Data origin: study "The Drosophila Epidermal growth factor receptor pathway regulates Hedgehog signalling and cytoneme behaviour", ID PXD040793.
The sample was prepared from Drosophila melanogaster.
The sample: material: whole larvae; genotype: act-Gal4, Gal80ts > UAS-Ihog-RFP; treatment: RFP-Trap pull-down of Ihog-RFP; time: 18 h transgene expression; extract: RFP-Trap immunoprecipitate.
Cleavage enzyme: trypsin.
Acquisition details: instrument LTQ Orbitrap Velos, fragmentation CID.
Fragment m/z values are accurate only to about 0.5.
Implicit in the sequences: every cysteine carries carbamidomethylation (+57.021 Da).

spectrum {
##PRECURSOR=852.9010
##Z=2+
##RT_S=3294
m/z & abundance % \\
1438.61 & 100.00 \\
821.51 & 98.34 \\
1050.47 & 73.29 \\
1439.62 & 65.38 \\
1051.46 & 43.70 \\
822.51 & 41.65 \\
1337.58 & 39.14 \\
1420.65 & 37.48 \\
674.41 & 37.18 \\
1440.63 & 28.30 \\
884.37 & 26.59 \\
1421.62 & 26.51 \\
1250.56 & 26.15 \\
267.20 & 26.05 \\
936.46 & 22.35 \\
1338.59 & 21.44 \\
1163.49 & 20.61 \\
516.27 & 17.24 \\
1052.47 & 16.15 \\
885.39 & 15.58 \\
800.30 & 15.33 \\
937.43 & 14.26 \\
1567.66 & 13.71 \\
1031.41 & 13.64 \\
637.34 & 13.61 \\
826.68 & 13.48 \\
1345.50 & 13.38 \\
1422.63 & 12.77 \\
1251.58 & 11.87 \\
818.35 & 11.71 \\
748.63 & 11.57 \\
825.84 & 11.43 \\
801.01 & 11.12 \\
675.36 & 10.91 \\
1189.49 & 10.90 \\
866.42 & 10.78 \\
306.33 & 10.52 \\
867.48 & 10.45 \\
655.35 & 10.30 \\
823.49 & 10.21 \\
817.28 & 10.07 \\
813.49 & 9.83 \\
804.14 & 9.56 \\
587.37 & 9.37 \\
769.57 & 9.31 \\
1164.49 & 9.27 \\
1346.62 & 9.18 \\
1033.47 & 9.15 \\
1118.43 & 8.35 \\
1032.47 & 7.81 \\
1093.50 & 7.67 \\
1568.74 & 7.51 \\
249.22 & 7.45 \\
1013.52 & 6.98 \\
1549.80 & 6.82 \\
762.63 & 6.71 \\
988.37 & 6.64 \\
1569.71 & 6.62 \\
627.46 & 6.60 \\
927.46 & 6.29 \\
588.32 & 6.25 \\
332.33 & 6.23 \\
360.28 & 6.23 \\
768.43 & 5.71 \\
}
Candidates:
1. HETSSINDFSAGVANR: near certain
Precursor mass error: +0.7 ppm
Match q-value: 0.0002
Measured neutral mass: 1703.787 Da
Order not shown by the fragments: G12-V13, A14-R16
Marked peaks: y3 at 360.28 | y5 at 516.27 | y6 at 587.37 | y7 at 674.41 | y8 at 821.51 | y9 at 936.46 | y10 at 1050.47 | y11 at 1163.49 | y12 at 1250.56 | y13 at 1337.58 | y14 at 1438.61 | y15 at 1567.66 | b2 at 267.20 | b6 at 655.35 | b8 at 884.37 | b9 at 1031.41 | b10 at 1118.43 | b11 at 1189.49 | b13 at 1345.50 | y10-NH3 at 1033.47 | y15-H2O at 1549.80 | b2-H2O at 249.22 | b6-H2O at 637.34 | b8-H2O at 866.42 | b9-H2O at 1013.52 | a6 at 627.46 | y7 13C at 675.36 | y8 13C at 822.51 | b8 13C at 885.39 | y9 13C at 937.43 | y10 13C at 1051.46 | y11 13C at 1164.49 | y12 13C at 1251.58 | y13 13C at 1338.59 | b13 13C at 1346.62 | y14 13C at 1439.62 | y15 13C at 1568.74